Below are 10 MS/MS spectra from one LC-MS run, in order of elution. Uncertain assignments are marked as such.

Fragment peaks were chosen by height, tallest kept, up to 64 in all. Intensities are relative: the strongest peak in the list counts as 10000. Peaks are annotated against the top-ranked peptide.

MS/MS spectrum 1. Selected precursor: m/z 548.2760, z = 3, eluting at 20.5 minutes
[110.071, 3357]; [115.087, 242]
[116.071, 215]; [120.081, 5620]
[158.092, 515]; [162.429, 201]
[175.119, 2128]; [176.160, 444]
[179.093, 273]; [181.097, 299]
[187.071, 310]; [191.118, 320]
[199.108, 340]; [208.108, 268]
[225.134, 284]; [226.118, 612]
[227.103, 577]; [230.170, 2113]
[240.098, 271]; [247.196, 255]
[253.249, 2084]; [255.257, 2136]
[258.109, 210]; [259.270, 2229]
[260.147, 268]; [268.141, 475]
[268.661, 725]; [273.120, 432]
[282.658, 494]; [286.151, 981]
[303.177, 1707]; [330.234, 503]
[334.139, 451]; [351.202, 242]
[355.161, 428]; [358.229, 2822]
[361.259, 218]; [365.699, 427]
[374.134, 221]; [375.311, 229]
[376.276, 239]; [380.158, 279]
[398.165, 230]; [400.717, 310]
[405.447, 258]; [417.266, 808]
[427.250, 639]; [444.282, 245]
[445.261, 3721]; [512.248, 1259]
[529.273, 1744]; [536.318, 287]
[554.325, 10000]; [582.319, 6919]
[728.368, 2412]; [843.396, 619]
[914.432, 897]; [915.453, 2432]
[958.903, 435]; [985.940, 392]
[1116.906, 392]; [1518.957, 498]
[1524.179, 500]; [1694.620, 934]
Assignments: imm. H = 110.071; imm. F = 120.081; y1-NH3+ = 158.092; y1+ = 175.119; int AD = 187.071; int PQ[+0.9840]-CO = 199.108; int QP = 226.118; int PQ[+0.9840] = 227.103; cleaved tag = 230.170; int Q[+0.9840]Q = 258.109; b3-H2O++ = 282.658; y2-NH3+ = 286.151; y2+ = 303.177; a1+ = 330.234; int FAD = 334.139; int QPQ[+0.9840] = 355.161; b1+ = 358.229; b5++ = 400.717; a2+ = 417.266; b2-H2O+ = 427.250; b2+ = 445.261; y4-NH3+ = 512.248; y4+ = 529.273; a3+ = 554.325; b3+ = 582.319; y6+ = 728.368; y7+ = 843.396; y8+ = 914.432; b6+ = 915.453
Ranked matches:
1. [+229.1629]-QSHFADAQPQ[+0.9840]QR - probable, 95%
Elemental formula: C67[13C]4H108N21[15N]O23
Observed mass: 1641.806 Da

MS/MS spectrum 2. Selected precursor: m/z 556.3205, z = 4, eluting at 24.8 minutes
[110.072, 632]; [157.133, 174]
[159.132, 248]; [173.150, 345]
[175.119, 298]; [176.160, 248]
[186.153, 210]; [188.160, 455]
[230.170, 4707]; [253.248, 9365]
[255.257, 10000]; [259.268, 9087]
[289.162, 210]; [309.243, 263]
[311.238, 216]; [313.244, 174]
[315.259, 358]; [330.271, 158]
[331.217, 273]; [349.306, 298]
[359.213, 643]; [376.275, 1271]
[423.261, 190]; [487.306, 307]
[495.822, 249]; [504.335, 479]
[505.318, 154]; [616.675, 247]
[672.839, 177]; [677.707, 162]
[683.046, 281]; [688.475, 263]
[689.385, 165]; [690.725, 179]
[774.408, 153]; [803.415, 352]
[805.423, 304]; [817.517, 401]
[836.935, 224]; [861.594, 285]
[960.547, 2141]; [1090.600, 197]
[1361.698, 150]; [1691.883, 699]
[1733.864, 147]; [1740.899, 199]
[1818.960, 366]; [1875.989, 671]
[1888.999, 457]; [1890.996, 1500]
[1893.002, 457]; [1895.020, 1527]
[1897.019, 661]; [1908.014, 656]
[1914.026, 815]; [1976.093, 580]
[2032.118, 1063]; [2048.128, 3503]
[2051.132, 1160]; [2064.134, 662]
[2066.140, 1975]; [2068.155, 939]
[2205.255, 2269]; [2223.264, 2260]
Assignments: cleaved tag = 230.170; a1+ = 331.217; b1+ = 359.213; y1+ = 376.275; b3++ = 423.261; y2-NH3+ = 487.306; y4++ = 495.822; y2+ = 504.335; b7-NH3++ = 672.839; a2+ = 688.475; y7++ = 689.385; a3+ = 817.517; y3+ = 861.594; b4+ = 960.547; b7+ = 1361.698
Ranked matches:
1. [+229.1629]-EK[+229.1629]EDEE[+14.0157]EK[+229.1629]QK[+229.1629] - outside chance, 20%
2. [+229.1629]-EK[+229.1629]EDE[+14.0157]EEK[+229.1629]QK[+229.1629] - outside chance, 20%
3. other - uncertain, 60%
The doubt is over which residue is modified.
Observed mass: 2221.253 Da

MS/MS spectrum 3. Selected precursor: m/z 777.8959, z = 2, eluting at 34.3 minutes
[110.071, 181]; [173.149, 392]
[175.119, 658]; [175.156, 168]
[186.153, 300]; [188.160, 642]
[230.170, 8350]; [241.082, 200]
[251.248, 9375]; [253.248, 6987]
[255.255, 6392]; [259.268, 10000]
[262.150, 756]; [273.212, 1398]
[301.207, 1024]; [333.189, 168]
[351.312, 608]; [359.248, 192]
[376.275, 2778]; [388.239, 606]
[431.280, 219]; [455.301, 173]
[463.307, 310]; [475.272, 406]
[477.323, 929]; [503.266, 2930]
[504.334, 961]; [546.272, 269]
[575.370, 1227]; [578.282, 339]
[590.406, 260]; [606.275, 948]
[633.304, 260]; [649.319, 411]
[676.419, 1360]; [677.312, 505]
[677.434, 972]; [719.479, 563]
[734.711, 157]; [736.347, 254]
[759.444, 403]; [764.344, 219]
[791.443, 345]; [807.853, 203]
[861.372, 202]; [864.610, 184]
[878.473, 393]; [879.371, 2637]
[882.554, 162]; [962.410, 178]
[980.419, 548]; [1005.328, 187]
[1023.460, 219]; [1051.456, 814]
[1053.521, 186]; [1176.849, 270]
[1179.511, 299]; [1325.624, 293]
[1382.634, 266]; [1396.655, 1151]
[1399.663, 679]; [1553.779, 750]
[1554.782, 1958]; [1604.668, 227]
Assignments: cleaved tag = 230.170; a1+ = 273.212; b1+ = 301.207; y1-NH3+ = 359.248; y1+ = 376.275; b2+ = 388.239; a3+ = 475.272; b3+ = 503.266; y2+ = 504.334; y3+ = 575.370; a4+ = 578.282; b4+ = 606.275; a5+ = 649.319; y4+ = 676.419; b5+ = 677.312; a6+ = 736.347; b6+ = 764.344; y5+ = 791.443; y6+ = 878.473; b7+ = 879.371; b8-H2O+ = 962.410; b8+ = 980.419; a9+ = 1023.460; b9+ = 1051.456; b10+ = 1179.511; precursor+ = 1554.782
Ranked matches:
1. [+229.1629]-ASDCASDTAQK[+229.1629] - probable, 90%
Organism: Pisum sativum
Observed mass: 1553.777 Da

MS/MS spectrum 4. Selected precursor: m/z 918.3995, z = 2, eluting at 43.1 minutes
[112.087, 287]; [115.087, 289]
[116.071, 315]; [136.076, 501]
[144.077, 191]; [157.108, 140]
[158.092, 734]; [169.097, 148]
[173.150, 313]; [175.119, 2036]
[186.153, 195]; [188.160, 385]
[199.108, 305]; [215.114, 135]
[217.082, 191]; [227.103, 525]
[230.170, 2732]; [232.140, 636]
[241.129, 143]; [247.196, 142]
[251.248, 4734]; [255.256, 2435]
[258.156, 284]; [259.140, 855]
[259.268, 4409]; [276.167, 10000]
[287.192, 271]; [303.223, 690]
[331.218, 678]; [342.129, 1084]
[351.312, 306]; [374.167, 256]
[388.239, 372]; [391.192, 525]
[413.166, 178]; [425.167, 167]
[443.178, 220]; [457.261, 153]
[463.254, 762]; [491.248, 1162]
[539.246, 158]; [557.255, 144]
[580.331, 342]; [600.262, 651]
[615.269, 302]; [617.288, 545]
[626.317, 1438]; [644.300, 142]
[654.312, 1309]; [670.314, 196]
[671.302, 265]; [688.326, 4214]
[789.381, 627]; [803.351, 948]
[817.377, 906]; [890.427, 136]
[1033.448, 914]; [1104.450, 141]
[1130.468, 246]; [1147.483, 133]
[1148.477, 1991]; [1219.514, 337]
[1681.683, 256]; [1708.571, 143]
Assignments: imm. R-NH3 = 112.087; imm. Y = 136.076; y1-H2O+ = 157.108; y1-NH3+ = 158.092; int AP = 169.097; y1+ = 175.119; int PE-CO = 199.108; int TD = 217.082; int PE = 227.103; cleaved tag = 230.170; y2-H2O+ = 258.156; y2-NH3+ = 259.140; y2+ = 276.167; a1+ = 303.223; b1+ = 331.218; int PED = 342.129; y3-NH3+ = 374.167; b2+ = 388.239; y3+ = 391.192; int DAPE = 413.166; int PEDT = 443.178; a3+ = 463.254; b3+ = 491.248; y5-NH3+ = 600.262; y5+ = 617.288; a4+ = 626.317; b4+ = 654.312; y6-H2O+ = 670.314; y6-NH3+ = 671.302; y6+ = 688.326; a5+ = 789.381; y7+ = 803.351; b5+ = 817.377; b7+ = 1033.448; b8-H2O+ = 1130.468; b8+ = 1148.477; b9+ = 1219.514
Ranked matches:
1. [+229.1629]-TGCYYTDDAPEDTR - probable, 90%
Organism: Pisum sativum
Observed mass: 1834.784 Da

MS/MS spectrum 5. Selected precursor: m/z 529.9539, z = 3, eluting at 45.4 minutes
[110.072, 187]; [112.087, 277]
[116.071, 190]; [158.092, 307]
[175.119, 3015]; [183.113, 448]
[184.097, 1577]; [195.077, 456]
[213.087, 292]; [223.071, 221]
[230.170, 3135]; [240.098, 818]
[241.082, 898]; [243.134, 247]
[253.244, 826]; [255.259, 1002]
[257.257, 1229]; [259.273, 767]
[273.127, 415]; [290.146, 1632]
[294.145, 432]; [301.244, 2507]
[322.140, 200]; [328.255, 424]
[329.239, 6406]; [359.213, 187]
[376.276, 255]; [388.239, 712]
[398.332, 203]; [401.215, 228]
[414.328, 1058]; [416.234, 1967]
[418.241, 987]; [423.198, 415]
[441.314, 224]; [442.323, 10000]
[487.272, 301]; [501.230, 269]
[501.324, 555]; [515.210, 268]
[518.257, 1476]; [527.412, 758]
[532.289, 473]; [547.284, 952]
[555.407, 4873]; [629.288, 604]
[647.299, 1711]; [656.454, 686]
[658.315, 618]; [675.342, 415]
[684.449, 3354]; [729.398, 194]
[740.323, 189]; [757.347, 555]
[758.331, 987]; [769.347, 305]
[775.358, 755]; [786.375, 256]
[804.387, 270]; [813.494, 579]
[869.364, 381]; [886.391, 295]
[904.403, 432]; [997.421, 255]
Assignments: imm. R-NH3 = 112.087; y1-NH3+ = 158.092; y1+ = 175.119; cleaved tag = 230.170; int LE = 243.134; y2+ = 290.146; a1+ = 301.244; b1+ = 329.239; a2+ = 414.328; b2+ = 442.323; y3-NH3+ = 501.230; y3+ = 518.257; a3+ = 527.412; b3+ = 555.407; y4-H2O+ = 629.288; y4+ = 647.299; a4+ = 656.454; b4+ = 684.449; y5-H2O+ = 757.347; y5-NH3+ = 758.331; y5+ = 775.358; b5+ = 813.494; y6-H2O+ = 886.391; y6+ = 904.403
Ranked matches:
1. [+229.1629]-VLLEEQEK[+100.0160]DR - probable, 90%
Elemental formula: C65[13C]4H115N16[15N]O25
Observed mass: 1586.840 Da

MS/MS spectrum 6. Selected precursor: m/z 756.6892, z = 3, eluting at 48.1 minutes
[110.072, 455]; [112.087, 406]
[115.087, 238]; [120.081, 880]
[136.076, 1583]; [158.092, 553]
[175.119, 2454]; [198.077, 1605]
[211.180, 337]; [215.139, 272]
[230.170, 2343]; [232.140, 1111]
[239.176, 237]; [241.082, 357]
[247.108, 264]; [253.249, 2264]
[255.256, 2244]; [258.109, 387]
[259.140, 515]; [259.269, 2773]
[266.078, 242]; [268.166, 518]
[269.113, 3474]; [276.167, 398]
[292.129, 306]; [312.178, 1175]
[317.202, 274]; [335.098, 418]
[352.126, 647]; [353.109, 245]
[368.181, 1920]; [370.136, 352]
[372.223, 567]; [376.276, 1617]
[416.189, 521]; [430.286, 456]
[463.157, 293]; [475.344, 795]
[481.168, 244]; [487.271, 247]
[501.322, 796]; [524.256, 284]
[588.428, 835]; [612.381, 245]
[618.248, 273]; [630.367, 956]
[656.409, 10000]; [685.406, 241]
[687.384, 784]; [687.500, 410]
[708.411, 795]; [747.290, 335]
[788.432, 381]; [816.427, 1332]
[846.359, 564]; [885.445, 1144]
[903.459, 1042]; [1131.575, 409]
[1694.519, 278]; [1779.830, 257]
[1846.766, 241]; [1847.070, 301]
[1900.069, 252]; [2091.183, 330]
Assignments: imm. R-NH3 = 112.087; imm. Y = 136.076; y1-NH3+ = 158.092; y1+ = 175.119; cleaved tag = 230.170; y2+ = 232.140; int AEG = 258.109; b1+ = 317.202; y4+ = 416.189; b2+ = 430.286; b3+ = 501.322; y6+ = 618.248; b4+ = 630.367; b5+ = 687.384; y7+ = 747.290; a6+ = 788.432; b6+ = 816.427; y8+ = 846.359; b7-H2O+ = 885.445; b7+ = 903.459; b9+ = 1131.575
Ranked matches:
1. [+229.1629]-SLAEGESVEYQVESDSD[-18.0106]GR - uncertain, 45%
2. [+229.1629]-SLAEGESVEYQVESDS[-18.0106]DGR - uncertain, 40%
3. other - outside chance, 15%
The doubt is over which residue is modified.
Organism: Pisum sativum
Observed mass: 2267.046 Da

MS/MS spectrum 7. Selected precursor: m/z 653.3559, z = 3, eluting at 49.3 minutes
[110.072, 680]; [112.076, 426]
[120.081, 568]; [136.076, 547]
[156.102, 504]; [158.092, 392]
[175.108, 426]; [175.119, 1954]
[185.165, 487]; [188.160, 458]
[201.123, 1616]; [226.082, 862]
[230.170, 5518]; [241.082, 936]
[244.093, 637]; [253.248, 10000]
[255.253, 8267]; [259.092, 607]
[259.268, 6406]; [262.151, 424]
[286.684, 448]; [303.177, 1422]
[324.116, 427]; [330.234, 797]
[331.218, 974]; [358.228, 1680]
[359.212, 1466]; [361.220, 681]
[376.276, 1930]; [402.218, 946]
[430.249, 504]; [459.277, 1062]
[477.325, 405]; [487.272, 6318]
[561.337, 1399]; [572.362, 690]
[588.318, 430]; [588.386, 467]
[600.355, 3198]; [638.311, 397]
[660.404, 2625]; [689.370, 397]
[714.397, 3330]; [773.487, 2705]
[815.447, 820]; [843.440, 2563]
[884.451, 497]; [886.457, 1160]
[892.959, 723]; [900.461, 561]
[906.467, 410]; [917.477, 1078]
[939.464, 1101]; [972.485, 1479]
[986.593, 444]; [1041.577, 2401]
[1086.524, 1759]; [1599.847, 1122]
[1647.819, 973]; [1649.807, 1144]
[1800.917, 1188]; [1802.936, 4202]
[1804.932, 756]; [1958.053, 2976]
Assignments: cleaved tag = 230.170; a1+ = 331.218; b1+ = 359.212; y1+ = 376.276; b2+ = 430.249; a3+ = 459.277; y2+ = 477.325; b3+ = 487.272; b4+ = 588.318; b5+ = 689.370; y5+ = 843.440; b7+ = 917.477; y7+ = 1041.577; y13+ = 1599.847; precursor+ = 1958.053
Ranked matches:
1. [+229.1629]-EAGTTLDVVSEQTK[+229.1629] with a sodium ion in place of a proton (+21.982 Da); the site is not settled - probable, 90%
Observed mass: 1957.046 Da

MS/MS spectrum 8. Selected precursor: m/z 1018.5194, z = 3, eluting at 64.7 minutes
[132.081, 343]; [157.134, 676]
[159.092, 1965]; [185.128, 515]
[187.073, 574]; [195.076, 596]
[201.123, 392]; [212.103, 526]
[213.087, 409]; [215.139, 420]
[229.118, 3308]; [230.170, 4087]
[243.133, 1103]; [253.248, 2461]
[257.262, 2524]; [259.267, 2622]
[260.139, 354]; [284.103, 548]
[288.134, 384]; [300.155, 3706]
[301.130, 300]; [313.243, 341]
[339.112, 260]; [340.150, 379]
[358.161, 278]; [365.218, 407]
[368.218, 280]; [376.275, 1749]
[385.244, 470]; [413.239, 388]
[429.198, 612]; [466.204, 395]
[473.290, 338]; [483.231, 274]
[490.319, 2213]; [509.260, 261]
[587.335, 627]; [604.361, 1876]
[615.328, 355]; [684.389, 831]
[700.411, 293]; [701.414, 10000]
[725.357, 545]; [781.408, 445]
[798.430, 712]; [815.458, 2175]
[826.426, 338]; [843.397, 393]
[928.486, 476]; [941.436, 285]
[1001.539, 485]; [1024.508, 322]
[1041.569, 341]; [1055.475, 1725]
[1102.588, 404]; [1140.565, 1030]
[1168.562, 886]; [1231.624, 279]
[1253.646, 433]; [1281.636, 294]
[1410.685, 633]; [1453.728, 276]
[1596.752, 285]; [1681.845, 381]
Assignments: int AL-CO = 157.134; imm. W = 159.092; int AL = 185.128; int DA = 187.073; a2+ = 201.123; int NP = 212.103; int PD = 213.087; int LE-CO = 215.139; b2+ = 229.118; cleaved tag = 230.170; int LE = 243.133; int TW-CO = 260.139; int TW = 288.134; b3+ = 300.155; int WN = 301.130; y1+ = 376.275; a4+ = 385.244; b4+ = 413.239; int DALE = 429.198; y2-NH3+ = 473.290; int PDNR = 483.231; y2+ = 490.319; y3-NH3+ = 587.335; y3+ = 604.361; y4-NH3+ = 684.389; y4+ = 701.414; int PDNRIE = 725.357; y5-NH3+ = 798.430; y5+ = 815.458; y6+ = 1001.539; b9+ = 1024.508; y7+ = 1102.588; b21-NH3++ = 1168.562; y8+ = 1231.624; b15+ = 1596.752
Ranked matches:
1. LDALEPDNRIESEGGLIETWNPNNK[+229.1629] - secure, 99%
Elemental formula: C129[13C]4H210N35[15N]O46
Observed mass: 3052.536 Da

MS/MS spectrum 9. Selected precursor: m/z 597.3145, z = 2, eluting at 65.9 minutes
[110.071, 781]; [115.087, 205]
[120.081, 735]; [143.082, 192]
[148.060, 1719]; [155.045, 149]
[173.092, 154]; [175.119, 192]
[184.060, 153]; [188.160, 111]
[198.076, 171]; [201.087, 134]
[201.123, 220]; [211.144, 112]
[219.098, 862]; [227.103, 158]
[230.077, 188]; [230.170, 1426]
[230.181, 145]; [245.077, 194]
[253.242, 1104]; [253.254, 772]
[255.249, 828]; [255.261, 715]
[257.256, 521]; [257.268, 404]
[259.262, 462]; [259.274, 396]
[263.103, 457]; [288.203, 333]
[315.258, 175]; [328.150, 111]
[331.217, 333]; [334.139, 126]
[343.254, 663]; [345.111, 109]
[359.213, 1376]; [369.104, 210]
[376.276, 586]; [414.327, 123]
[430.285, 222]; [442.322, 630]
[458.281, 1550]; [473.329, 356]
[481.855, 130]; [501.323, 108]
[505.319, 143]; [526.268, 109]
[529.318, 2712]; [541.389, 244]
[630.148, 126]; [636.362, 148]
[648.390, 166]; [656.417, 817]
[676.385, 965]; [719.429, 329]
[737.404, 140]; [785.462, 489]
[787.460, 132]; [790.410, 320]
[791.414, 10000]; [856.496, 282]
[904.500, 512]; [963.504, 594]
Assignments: int AA-CO = 115.087; imm. F = 120.081; int AA = 143.082; y1+ = 148.060; y2-H2O+ = 201.087; y2+ = 219.098; cleaved tag = 230.170; int FD = 263.103; a1+ = 331.217; int AFD = 334.139; b1+ = 359.213; a2+ = 430.285; b2+ = 458.281; a3+ = 501.323; b3+ = 529.318; a4+ = 648.390; b4+ = 676.385; b5+ = 791.414; b6+ = 904.500
Ranked matches:
1. [+229.1629]-EVAFDIAAE - secure, 99%
Elemental formula: C51[13C]4H85N10[15N]O18
Organism: Pisum sativum
Observed mass: 1192.614 Da
Cleavage: one end was not made by the enzyme

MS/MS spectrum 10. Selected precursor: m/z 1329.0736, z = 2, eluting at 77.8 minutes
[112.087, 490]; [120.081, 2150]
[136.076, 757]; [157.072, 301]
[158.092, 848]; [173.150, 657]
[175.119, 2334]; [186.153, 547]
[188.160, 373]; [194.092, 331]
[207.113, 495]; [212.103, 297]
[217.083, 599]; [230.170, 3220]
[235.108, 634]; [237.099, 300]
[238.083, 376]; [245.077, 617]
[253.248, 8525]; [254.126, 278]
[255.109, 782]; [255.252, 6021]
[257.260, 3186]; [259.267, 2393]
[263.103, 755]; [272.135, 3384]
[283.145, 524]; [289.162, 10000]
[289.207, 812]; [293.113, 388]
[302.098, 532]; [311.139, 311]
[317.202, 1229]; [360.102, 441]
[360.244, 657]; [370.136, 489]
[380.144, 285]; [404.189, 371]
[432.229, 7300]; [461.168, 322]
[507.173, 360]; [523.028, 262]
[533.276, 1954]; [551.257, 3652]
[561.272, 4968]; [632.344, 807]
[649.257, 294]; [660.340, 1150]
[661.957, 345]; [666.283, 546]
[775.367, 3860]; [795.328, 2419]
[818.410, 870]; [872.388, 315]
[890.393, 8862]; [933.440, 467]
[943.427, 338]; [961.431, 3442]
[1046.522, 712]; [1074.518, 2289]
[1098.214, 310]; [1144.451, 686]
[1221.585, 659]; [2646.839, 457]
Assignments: imm. R-NH3 = 112.087; imm. F = 120.081; imm. Y = 136.076; y1-NH3+ = 158.092; y1+ = 175.119; int SF-CO = 207.113; int ES = 217.083; cleaved tag = 230.170; int SF = 235.108; int DE = 245.077; int FD = 263.103; y2-NH3+ = 272.135; int FY-CO = 283.145; y2+ = 289.162; a1+ = 289.207; int YE = 293.113; int DDA = 302.098; int FY = 311.139; b1+ = 317.202; int DED = 360.102; int YES = 380.144; y3+ = 404.189; b2+ = 432.229; int FDED = 507.173; a3+ = 533.276; y4+ = 551.257; b3+ = 561.272; a4+ = 632.344; y5-NH3+ = 649.257; b4+ = 660.340; y5+ = 666.283; b5+ = 775.367; y6+ = 795.328; b6-H2O+ = 872.388; b6+ = 890.393; a7+ = 933.440; b7-H2O+ = 943.427; b7+ = 961.431; a8+ = 1046.522; b8+ = 1074.518; y9+ = 1144.451; b9+ = 1221.585
Ranked matches:
1. [+229.1629]-SDEVDDAIFYESFDEDFDNR - secure, 99%
Elemental formula: C113[13C]4H162N25[15N]O45
Observed mass: 2656.133 Da
Cleavage: one end was not made by the enzyme

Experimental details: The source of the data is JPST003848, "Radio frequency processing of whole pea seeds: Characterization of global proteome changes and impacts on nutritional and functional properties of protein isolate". Species: Lathyrus oleraceus subsp. oleraceus. Sample conditions: material: seed protein isolate. The protease used was trypsin. Tandem mass spectra were obtained on Q Exactive.